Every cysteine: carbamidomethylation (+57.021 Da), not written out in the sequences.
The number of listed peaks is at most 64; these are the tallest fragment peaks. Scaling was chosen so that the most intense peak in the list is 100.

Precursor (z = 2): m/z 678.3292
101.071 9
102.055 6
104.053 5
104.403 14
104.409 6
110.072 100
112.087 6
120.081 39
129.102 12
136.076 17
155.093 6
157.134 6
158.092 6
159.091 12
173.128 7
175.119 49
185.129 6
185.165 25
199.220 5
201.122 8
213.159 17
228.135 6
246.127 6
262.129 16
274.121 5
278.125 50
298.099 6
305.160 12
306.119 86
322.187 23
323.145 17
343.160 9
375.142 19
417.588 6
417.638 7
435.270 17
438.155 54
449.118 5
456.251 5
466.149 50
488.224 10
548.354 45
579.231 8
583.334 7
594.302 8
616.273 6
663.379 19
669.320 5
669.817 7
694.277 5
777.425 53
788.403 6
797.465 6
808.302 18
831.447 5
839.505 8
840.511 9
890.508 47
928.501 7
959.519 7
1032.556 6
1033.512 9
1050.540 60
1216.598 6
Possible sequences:
  (pyro)-QGHCLNDLLFR (prob. 99%)
PTMs: cyclisation to pyroglutamate on the N-terminus | Precursor mass error: -1.0 ppm | Matched intensity: 72% | Cleavages seen: 9 of 10 | Protein match: Formyltetrahydrofolate deformylase (purU_2, A0ABR4RAR7) | Protein's organism: Bordetella bronchiseptica | Order taken from the database: Q1-G2
Peak labels:
101.07	imm Q
110.07	imm H
112.09	imm R-NH3
120.08	imm F
158.09	y(1)-NH3
175.12	y(1)
228.14	internal LN
246.13	internal CL-CO
274.12	internal CL
278.13	a(3)
305.16	y(2)-NH3
306.12	b(3)
322.19	y(2)
343.16	internal LND
435.27	y(3)
438.16	a(4)
449.12	b(4)-NH3
466.15	b(4)
548.35	y(4)
579.23	b(5)
594.30	y(9)^2
663.38	y(5)
669.32	precursor-H2O^2
669.82	precursor-NH3^2
777.43	y(6)
808.30	b(7)
890.51	y(7)
1033.51	y(8)-NH3
1050.54	y(8)

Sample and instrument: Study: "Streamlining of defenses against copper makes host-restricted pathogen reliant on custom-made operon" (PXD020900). The material is from Bordetella bronchiseptica. French press lysis; ultracentrifugation into soluble and insoluble fractions; short SDS-PAGE stacking, one gel slice per sample, in-gel trypsin digestion; nanoLC C18 500 mm, 170 min gradient; Q Exactive HCD top-15 DDA. Recorded for this sample: material: cells; medium: Stainer-Scholte medium. The protein sample was treated with trypsin for digestion. The spectra were recorded on Q Exactive.